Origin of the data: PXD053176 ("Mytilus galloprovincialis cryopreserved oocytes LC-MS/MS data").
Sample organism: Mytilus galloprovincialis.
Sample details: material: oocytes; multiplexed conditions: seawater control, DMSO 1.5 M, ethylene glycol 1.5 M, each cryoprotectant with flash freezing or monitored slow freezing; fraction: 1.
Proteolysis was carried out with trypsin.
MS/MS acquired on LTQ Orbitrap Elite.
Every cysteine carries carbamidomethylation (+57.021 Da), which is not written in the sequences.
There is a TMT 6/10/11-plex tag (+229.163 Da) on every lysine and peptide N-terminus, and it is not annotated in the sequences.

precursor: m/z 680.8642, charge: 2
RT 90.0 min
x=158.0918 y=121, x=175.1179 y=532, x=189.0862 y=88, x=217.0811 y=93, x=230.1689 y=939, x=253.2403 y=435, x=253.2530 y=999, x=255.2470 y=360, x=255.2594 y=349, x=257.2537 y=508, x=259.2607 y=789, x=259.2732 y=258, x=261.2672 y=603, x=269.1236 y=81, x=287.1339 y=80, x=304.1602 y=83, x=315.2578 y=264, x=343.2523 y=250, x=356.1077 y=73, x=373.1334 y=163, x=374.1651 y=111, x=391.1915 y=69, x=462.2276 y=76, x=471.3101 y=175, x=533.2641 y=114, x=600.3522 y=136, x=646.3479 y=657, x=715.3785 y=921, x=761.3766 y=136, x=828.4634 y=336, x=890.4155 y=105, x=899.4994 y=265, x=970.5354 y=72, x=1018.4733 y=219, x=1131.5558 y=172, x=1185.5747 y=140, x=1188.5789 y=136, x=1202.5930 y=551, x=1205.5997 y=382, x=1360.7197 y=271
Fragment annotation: y1 +R 175.1179 | y2 +E 304.1602 | y3 +S 391.1915 | y4 +A 462.2276 | y5 +A 533.2641 | y6 +L 646.3479 | y7 +D 761.3766 | y8 +E 890.4155 | y9 +Q 1018.4733 | b1 +L 343.2523 | b2 +Q 471.3101 | b3 +E 600.3522 | b4 +D 715.3785 | b5 +L 828.4634 | b6 +A 899.4994 | b7 +A 970.5354 | y1-NH3 158.0918 | y2-NH3 287.1339 | y3-NH3 374.1651 | a1 315.2578 | prec 1360.7197 | int. QED 373.1334 | cleaved tag 230.1689
Candidate: LQEDLAASER
P(correct): 99%
Modifications: only the fixed ones; Elemental formula: C54[13C]4H98N15[15N]O21; Intensity explained: 50%; Backbone bonds with an ion: 9 of 9; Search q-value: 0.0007; From protein: Myosin heavy chain (MGAL_10B062845, A0A8B6EPW8); Neutral mass: 1359.714 Da